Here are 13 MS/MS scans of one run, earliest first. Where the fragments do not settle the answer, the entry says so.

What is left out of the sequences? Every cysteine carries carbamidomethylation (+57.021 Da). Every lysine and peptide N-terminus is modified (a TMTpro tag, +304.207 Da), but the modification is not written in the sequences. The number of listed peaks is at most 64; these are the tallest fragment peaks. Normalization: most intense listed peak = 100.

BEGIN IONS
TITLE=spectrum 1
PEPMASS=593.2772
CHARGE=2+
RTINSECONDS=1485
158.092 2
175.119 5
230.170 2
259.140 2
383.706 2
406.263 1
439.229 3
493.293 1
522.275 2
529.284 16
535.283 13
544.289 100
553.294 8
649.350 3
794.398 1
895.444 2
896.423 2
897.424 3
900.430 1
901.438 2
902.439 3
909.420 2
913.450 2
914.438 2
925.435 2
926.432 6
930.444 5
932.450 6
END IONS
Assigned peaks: y1-NH3+ = 158.092, y1+ = 175.119, y2-NH3+ = 259.140, b1+ = 406.263, y3+ = 439.229, b2+ = 493.293, parent-H3PO4++ = 544.289, b4-H3PO4+ = 649.350, b6-H3PO4+ = 913.450
Top candidate: TSS[Phospho]SYTR
Probability correct: 0.55
Also possible: TSSS[Phospho]YTR (confidence 0.35)
The site of the modification is ambiguous.
Source protein: Protein phosphatase 1 regulatory subunit 12A (PPP1R12A, O14974) | Protein's organism: Homo sapiens | Precursor neutral mass: 1184.540 Da

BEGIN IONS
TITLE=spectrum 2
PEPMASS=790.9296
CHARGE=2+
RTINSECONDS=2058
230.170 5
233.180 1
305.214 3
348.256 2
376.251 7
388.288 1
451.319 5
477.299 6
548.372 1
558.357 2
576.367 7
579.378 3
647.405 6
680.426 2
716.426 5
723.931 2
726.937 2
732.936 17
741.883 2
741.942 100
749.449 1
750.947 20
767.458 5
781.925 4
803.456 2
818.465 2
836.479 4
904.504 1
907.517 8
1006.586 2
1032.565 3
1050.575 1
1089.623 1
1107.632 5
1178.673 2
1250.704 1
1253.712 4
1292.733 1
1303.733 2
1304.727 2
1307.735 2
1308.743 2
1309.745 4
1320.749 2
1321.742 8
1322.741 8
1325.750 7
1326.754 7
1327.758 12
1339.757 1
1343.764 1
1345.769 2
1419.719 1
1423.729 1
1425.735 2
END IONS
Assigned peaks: intact tag = 305.214, a1+ = 348.256, b1+ = 376.251, y1+ = 451.319, b2+ = 477.299, a3+ = 548.372, b3-H2O+ = 558.357, b3+ = 576.367, y2+ = 579.378, b4+ = 647.405, y3+ = 680.426, b5-H3PO4+ = 716.426, parent-H3PO4++ = 741.942, y4-H2O+ = 749.449, y4+ = 767.458, parent-H2O++ = 781.925, b6-H3PO4+ = 803.456, y5-H3PO4+ = 836.479, b7-H3PO4+ = 904.504, y6-H3PO4+ = 907.517, y7-H3PO4+ = 1006.586, b8-H3PO4+ = 1032.565, y8-H3PO4+ = 1107.632
Top candidate: ATVAS[Phospho]STQK
Probability correct: 0.98
Modifications: phosphorylation on S5 | Bond coverage: 8 of 8 | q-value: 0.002 | Source protein: Septin-9 (SEPTIN9, Q9UHD8) | Protein's organism: Homo sapiens | Precursor neutral mass: 1579.845 Da

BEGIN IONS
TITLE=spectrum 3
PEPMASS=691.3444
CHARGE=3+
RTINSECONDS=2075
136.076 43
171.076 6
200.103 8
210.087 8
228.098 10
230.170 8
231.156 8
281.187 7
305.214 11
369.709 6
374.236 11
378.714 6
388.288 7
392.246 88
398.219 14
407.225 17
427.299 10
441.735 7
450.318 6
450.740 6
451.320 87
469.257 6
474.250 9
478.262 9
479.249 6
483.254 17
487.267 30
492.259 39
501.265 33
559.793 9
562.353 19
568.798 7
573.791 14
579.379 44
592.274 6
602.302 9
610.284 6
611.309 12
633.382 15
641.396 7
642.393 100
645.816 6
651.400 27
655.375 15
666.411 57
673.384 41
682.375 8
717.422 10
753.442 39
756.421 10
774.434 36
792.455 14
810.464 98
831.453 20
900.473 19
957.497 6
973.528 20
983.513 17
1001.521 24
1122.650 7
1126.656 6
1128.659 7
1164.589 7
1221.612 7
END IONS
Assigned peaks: immonium Y = 136.076, intact tag = 305.214, b1+ = 392.246, y1+ = 451.320, y6-H2O++ = 478.262, y6++ = 487.267, y2-NH3+ = 562.353, y2+ = 579.379, b4-H2O+ = 655.375, y3+ = 666.411, b4+ = 673.384, y4+ = 753.442, b5-H2O+ = 756.421, b5+ = 774.434, y5-H2O+ = 792.455, y5+ = 810.464, b6+ = 831.453, b7-H3PO4+ = 900.473, y6+ = 973.528, b8-H3PO4+ = 1001.521, b9-H3PO4+ = 1164.589, b10-H3PO4+ = 1221.612
Top candidate: SPPSTGS[Phospho]TYGSSQK
Probability correct: 0.95
Modifications: phosphorylation on S7 | Bond coverage: 10 of 13 | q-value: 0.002 | Source protein: Thyroid hormone receptor-associated protein 3 (THRAP3, Q9Y2W1) | Protein's organism: Homo sapiens | Precursor neutral mass: 2071.011 Da

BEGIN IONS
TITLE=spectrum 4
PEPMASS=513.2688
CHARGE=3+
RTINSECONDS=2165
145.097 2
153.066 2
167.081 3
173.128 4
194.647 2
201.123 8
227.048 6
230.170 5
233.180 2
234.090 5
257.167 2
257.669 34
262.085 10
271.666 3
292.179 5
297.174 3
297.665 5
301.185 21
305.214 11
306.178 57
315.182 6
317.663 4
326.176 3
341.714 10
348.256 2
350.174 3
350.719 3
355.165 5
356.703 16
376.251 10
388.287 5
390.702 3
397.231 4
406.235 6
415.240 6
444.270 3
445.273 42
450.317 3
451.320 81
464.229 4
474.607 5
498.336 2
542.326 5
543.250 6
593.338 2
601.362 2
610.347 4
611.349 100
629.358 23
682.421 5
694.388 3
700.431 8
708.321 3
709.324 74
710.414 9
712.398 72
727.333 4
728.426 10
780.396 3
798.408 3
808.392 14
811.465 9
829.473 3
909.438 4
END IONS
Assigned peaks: int VT-CO = 173.128, int VT = 201.123, int TC-CO = 234.090, int TC = 262.085, y2-NH3++ = 297.665, intact tag = 305.214, y2++ = 306.178, a1+ = 348.256, y3++ = 356.703, b1+ = 376.251, y4-H2O++ = 397.231, y4++ = 406.235, b2-H3PO4+ = 445.273, y1+ = 451.320, b3-H3PO4+ = 542.326, b2+ = 543.250, y2-H2O+ = 593.338, y2+ = 611.349, b4-H3PO4+ = 629.358, y3-H2O+ = 694.388, b4-H2O+ = 709.324, y3+ = 712.398, b4+ = 727.333, b5-H3PO4+ = 728.426, b5-H2O+ = 808.392, y4+ = 811.465, b6-H3PO4+ = 829.473, b6-H2O+ = 909.438
Top candidate: AS[Phospho]PSVTCK
Probability correct: 0.99
Modifications: phosphorylation on S2 | Bond coverage: 6 of 7 | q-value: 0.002 | Source protein: Zinc finger protein 609 (ZNF609, O15014) | Protein's organism: Homo sapiens | Precursor neutral mass: 1536.785 Da

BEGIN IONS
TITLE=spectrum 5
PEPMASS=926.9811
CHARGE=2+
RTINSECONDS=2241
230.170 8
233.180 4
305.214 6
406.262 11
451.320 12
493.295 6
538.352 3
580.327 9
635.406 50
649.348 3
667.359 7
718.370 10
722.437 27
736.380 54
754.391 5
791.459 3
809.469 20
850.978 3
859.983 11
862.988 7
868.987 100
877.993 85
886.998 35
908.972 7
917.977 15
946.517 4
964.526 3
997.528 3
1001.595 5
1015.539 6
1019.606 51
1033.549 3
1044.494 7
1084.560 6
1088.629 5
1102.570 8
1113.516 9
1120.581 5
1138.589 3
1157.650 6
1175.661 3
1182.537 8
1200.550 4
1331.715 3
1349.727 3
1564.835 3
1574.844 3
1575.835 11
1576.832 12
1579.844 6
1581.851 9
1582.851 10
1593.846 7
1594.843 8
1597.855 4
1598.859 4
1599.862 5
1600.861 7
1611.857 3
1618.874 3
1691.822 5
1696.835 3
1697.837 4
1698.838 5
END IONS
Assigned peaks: intact tag = 305.214, b1+ = 406.262, y1+ = 451.320, b2+ = 493.295, y2+ = 538.352, b3+ = 580.327, y3+ = 635.406, b4-H2O+ = 649.348, b4+ = 667.359, y4+ = 722.437, b5-H3PO4+ = 736.380, y5-H2O+ = 791.459, y5+ = 809.469, parent-H3PO4++ = 877.993, parent-H2O++ = 917.977, b7-H3PO4+ = 946.517, y7-H2O+ = 1001.595, y7+ = 1019.606, b8-H3PO4+ = 1033.549, b7+ = 1044.494, y8-H3PO4+ = 1088.629, b8-H2O+ = 1113.516, b9-H3PO4+ = 1120.581, y9-H3PO4+ = 1175.661, b9-H2O+ = 1200.550, y11-H3PO4+ = 1349.727
Top candidate: TSSSS[Phospho]PLSSPSK
Probability correct: 0.99
Modifications: phosphorylation on S5 | Bond coverage: 10 of 11 | Source protein: Testis-expressed protein 2 (TEX2, Q8IWB9) | Protein's organism: Homo sapiens | Precursor neutral mass: 1851.948 Da

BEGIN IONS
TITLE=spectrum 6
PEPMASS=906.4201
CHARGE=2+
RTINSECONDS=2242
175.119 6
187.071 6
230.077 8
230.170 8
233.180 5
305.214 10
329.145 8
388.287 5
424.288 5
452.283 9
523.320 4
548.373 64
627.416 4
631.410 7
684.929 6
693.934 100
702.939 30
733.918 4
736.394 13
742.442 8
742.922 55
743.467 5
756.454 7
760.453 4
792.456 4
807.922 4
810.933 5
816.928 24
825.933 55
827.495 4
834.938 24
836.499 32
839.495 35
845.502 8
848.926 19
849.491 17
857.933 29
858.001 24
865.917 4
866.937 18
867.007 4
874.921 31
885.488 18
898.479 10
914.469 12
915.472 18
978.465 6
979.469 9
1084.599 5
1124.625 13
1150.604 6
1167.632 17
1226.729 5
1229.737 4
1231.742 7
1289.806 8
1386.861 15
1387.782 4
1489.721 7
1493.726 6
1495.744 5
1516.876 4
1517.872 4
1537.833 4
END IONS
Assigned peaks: y1+ = 175.119, intact tag = 305.214, a1+ = 424.288, b1+ = 452.283, b2+ = 523.320, b5-H3PO4+ = 736.394, y9-CH4SO+ = 914.469, y9+ = 978.465
Top candidate: FAGSS[Phospho]PSQSSM[Oxidation]VAR
Probability correct: 0.60
Also possible: FAGS[Phospho]SPSQSSM[Oxidation]VAR (confidence 0.25)
The site of the modification is ambiguous.
Source protein: Interleukin-1 receptor-associated kinase 1 (IRAK1, P51617) | Protein's organism: Homo sapiens | Precursor neutral mass: 1810.826 Da

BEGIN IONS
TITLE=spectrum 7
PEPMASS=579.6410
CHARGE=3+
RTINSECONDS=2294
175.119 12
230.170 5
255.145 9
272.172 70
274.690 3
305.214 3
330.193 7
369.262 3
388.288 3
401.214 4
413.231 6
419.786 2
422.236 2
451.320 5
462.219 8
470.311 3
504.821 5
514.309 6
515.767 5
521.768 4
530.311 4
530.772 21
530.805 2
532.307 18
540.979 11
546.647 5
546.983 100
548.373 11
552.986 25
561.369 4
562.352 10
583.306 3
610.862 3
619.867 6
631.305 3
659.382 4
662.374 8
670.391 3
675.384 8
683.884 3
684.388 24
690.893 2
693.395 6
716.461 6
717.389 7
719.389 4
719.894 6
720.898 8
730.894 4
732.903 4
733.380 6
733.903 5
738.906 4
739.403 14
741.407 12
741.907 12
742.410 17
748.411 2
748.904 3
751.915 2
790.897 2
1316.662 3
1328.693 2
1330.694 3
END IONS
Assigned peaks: y1+ = 175.119, y2-NH3+ = 255.145, y2+ = 272.172, intact tag = 305.214, b1++ = 369.262, y3+ = 401.214, b2++ = 419.786, b3++ = 470.311, b4-H3PO4++ = 504.821, parent-H3PO4+++ = 546.983, b6-H3PO4++ = 619.867, y5+ = 631.305, b7-H3PO4++ = 684.388, b7++ = 733.380
Top candidate: KTTS[Phospho]TEEPR
Probability correct: 0.95
Modifications: phosphorylation on S4 | Bond coverage: 7 of 8 | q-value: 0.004 | Source protein: Intermembrane lipid transfer protein VPS13D (VPS13D, Q5THJ4) | Protein's organism: Homo sapiens | Precursor neutral mass: 1735.901 Da

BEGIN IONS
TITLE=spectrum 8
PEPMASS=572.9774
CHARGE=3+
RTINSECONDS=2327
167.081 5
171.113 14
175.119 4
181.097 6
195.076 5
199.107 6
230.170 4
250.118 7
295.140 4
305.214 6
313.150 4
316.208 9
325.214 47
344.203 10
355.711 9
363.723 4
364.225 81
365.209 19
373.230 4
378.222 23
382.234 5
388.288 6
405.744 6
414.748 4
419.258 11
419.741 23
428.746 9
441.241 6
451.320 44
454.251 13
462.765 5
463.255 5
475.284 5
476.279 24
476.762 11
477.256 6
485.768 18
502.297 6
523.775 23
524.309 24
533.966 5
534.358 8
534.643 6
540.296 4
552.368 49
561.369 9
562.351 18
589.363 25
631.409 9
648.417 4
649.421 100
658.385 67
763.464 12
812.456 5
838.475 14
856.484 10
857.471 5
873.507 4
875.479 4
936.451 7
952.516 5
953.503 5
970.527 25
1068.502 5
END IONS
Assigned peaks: int GI = 171.113, int PT-H2O = 181.097, int PT = 199.107, int PTN-H2O = 295.140, intact tag = 305.214, int PTN = 313.150, y3-H2O++ = 316.208, y3++ = 325.214, y4-H2O++ = 373.230, y4++ = 382.234, b1+ = 419.258, y1+ = 451.320, b2+ = 476.279, y2-H2O+ = 534.358, y2+ = 552.368, a3+ = 561.369, b3+ = 589.363, y3-H2O+ = 631.409, y3+ = 649.421, b4-H3PO4+ = 658.385, y4+ = 763.464, b6-H3PO4+ = 856.484, b6-H2O+ = 936.451, b7-H3PO4+ = 970.527, b7+ = 1068.502
Top candidate: NGIS[Phospho]PTNPTK
Probability correct: 0.99
Modifications: phosphorylation on S4 | Bond coverage: 7 of 9 | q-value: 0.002 | Precursor neutral mass: 1715.910 Da

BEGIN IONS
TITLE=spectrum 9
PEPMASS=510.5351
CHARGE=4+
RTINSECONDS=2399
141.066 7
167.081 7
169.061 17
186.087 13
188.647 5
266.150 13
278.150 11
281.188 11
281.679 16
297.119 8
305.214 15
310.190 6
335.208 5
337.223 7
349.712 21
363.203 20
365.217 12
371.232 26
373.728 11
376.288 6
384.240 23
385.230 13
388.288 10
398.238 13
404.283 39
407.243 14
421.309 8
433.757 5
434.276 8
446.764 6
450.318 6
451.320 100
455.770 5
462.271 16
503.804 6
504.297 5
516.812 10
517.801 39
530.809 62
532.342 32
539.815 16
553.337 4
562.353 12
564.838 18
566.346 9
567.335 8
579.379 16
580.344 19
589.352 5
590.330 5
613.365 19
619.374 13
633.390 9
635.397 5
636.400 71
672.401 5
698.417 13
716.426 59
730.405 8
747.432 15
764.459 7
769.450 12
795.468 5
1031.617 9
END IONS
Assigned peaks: int QG = 186.087, int PPA = 266.150, y2-NH3++ = 281.679, intact tag = 305.214, y3-NH3++ = 310.190, int PPPA = 363.203, int PPAV = 365.217, a1+ = 376.288, b1+ = 404.283, y1+ = 451.320, int PPPAV = 462.271, b2+ = 532.342, y2-NH3+ = 562.353, y8++ = 564.838, y2+ = 579.379, int PPPAVQ = 590.330, y9++ = 613.365, y3-NH3+ = 619.374, b3+ = 633.390, y3+ = 636.400, b4-H3PO4+ = 716.426, y4-NH3+ = 747.432, y4+ = 764.459, y7+ = 1031.617
Top candidate: VQTT[Phospho]PPPAVQGQK
Probability correct: 0.98
Modifications: phosphorylation on T4 | Bond coverage: 10 of 12 | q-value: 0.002 | Source protein: AP2-associated protein kinase 1 (AAK1, Q2M2I8) | Protein's organism: Homo sapiens | Precursor neutral mass: 2038.111 Da

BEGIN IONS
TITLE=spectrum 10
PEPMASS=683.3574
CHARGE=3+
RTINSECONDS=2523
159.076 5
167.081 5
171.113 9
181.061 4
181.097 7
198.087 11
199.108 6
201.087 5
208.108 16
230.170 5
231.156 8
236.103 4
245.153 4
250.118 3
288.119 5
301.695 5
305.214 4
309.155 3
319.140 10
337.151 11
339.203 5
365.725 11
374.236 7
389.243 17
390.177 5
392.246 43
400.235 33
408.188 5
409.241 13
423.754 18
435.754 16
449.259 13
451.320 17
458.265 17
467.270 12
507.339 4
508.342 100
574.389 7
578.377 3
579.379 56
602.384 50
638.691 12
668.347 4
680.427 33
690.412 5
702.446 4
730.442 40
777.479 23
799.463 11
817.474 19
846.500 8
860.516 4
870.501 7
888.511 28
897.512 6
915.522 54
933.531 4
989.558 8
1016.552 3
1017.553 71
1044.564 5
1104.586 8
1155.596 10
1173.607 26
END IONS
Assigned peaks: int SA = 159.076, int PT-CO = 171.113, int PT-H2O = 181.097, int PT = 199.108, int AE = 201.087, int SAE = 288.119, intact tag = 305.214, int PLQ = 339.203, y5++ = 389.243, b1+ = 392.246, y6-H3PO4++ = 423.754, y1+ = 451.320, y7-H3PO4++ = 467.270, y2+ = 508.342, a3+ = 574.389, y3+ = 579.379, b3+ = 602.384, y4+ = 680.427, a4+ = 702.446, b4+ = 730.442, y5+ = 777.479, b5-H2O+ = 799.463, b5+ = 817.474, y6-H3PO4+ = 846.500, a6+ = 860.516, b6-H2O+ = 870.501, b6+ = 888.511, y7-H3PO4+ = 933.531, a7+ = 989.558, b7+ = 1017.553, b8+ = 1104.586, b9-H3PO4+ = 1173.607
Top candidate: SPLQSAESS[Phospho]PTAGK
Probability correct: 0.99
Modifications: phosphorylation on S9 | Bond coverage: 12 of 13 | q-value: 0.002 | Source protein: Testis-expressed protein 2 (TEX2, Q8IWB9) | Protein's organism: Homo sapiens | Precursor neutral mass: 2047.050 Da

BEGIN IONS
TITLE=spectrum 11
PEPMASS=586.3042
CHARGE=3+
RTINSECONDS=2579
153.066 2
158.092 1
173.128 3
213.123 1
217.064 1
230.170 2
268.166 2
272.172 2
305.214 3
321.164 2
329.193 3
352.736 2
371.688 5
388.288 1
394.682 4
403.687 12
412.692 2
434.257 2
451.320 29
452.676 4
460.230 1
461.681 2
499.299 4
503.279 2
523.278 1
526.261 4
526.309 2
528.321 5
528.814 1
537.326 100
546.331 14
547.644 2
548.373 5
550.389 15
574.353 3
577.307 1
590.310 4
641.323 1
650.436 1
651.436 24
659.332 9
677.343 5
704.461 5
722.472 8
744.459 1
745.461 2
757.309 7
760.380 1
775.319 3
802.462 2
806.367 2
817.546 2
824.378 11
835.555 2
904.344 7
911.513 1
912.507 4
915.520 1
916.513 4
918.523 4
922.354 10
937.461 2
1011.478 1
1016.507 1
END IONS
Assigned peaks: intact tag = 305.214, y4-H2O++ = 352.736, b1+ = 434.257, y1+ = 451.320, b2-H3PO4+ = 503.279, y7-H2O++ = 526.309, y2+ = 550.389, b3-H3PO4+ = 590.310, y3+ = 651.436, b4-H3PO4+ = 677.343, y4-H2O+ = 704.461, y4+ = 722.472, b4-H2O+ = 757.309, b4+ = 775.319, y5-H2O+ = 817.546, b5-H3PO4+ = 824.378, y5+ = 835.555, b5-H2O+ = 904.344, b5+ = 922.354, b6-H3PO4+ = 937.461
Top candidate: ES[Phospho]SSM[Oxidation]LATVK
Probability correct: 0.85
Also possible: ESS[Phospho]SM[Oxidation]LATVK (confidence 0.10)
The site of the modification is ambiguous.
Modifications: phosphorylation on S2 and oxidation on M5 | Bond coverage: 7 of 9 | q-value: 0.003 | Source protein: Protein ITPRID2 (ITPRID2, P28290) | Protein's organism: Homo sapiens | Precursor neutral mass: 1755.891 Da

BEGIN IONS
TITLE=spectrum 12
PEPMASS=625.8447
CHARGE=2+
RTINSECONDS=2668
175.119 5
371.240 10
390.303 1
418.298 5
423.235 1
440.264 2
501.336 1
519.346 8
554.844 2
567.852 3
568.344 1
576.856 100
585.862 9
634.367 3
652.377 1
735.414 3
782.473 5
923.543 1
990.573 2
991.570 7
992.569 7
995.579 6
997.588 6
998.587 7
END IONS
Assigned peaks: y1+ = 175.119, y3+ = 371.240, a1+ = 390.303, b1+ = 418.298, y4-H3PO4+ = 440.264, b2-H2O+ = 501.336, b2+ = 519.346, parent-H3PO4++ = 576.856, y6-H3PO4+ = 634.367, y7-H3PO4+ = 735.414, b5-H3PO4+ = 782.473
Top candidate: LTPPS[Phospho]PVR
Probability correct: 0.95
Modifications: phosphorylation on S5 | Bond coverage: 4 of 7 | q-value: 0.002 | Source protein: Protein phosphatase 1 regulatory subunit 35 (PPP1R35, Q8TAP8) | Protein's organism: Homo sapiens | Precursor neutral mass: 1249.675 Da

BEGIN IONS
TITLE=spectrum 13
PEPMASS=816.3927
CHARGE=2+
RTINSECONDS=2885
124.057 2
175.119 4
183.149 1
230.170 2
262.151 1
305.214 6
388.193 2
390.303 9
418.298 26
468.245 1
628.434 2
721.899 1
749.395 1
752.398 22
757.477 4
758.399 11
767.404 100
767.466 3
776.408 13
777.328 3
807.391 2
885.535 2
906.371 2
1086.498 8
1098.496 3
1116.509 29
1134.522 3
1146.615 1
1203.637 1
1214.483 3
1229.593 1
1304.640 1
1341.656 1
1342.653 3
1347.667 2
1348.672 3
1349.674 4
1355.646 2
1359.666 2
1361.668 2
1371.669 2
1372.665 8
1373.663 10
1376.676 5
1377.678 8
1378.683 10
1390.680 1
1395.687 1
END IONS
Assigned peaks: y1+ = 175.119, y2+ = 262.151, intact tag = 305.214, y4-H3PO4+ = 388.193, a1+ = 390.303, b1+ = 418.298, int PLEQ = 468.245, b3+ = 628.434, b4+ = 757.477, parent-H3PO4++ = 767.404, y7-H3PO4+ = 777.328, parent-H2O++ = 807.391, b5+ = 885.535, y8-H3PO4+ = 906.371, y10-H3PO4+ = 1116.509, b7+ = 1146.615, b8+ = 1203.637, y10+ = 1214.483
Top candidate: LPLEQCTGS[Phospho]SR
Probability correct: 0.90
Also possible: LPLEQCTGSS[Phospho]R (confidence 0.05)
The site of the modification is ambiguous.
Modifications: phosphorylation on S9 | Bond coverage: 8 of 10 | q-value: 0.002 | Source protein: Cadherin EGF LAG seven-pass G-type receptor 2 (CELSR2, Q9HCU4) | Protein's organism: Homo sapiens | Precursor neutral mass: 1630.771 Da

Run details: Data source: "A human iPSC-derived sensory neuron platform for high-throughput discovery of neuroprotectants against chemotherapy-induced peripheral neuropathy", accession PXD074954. The sample is from Homo sapiens. Experimental condition: run type: fraction series; extract: Fe-NTA phosphopeptide enrichment; fraction: 22. Digestion of the proteins employed trypsin. Acquired on Orbitrap Ascend with HCD.